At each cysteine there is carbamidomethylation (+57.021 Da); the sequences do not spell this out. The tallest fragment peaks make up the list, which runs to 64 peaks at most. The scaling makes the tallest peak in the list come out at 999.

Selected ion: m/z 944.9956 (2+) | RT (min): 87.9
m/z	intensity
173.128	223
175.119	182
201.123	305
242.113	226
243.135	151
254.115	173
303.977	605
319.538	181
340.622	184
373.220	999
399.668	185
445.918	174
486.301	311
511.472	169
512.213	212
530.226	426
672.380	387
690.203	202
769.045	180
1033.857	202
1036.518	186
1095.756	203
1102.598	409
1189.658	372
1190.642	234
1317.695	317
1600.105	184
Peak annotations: [(175.119, "y1 +R"), (373.220, "y3 +PT"), (486.301, "y4 +I"), (672.380, "y5 +W"), (1102.598, "y9"), (1189.658, "y10 +S"), (1317.695, "y11 +Q"), (201.123, "b2 +TV"), (173.128, "a2"), (242.113, "int. SGP"), (243.135, "int. IE")]
Hits:
* TVIEEQSGPYIWIPTR: 0.99
Modified residues: none
Calculated monoisotopic mass: 1887.9731 Da
Matched intensity: 51%
Bond coverage: 8 of 15
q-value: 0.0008
Organism: Danio rerio
Residues whose order the peaks leave open: T1-V2, I3-E5, G8-I11, P14-T15

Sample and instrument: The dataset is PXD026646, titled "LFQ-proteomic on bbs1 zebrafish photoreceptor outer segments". Species of origin: Danio rerio. Sample details: material: photoreceptor outer segments (retina); genotype: bbs1 knockout; time: adult, 5 months; extract: sucrose gradient enriched outer segments. The proteins underwent trypsin digestion. For these measurements the instrument was Q Exactive HF and fragmentation was done by HCD.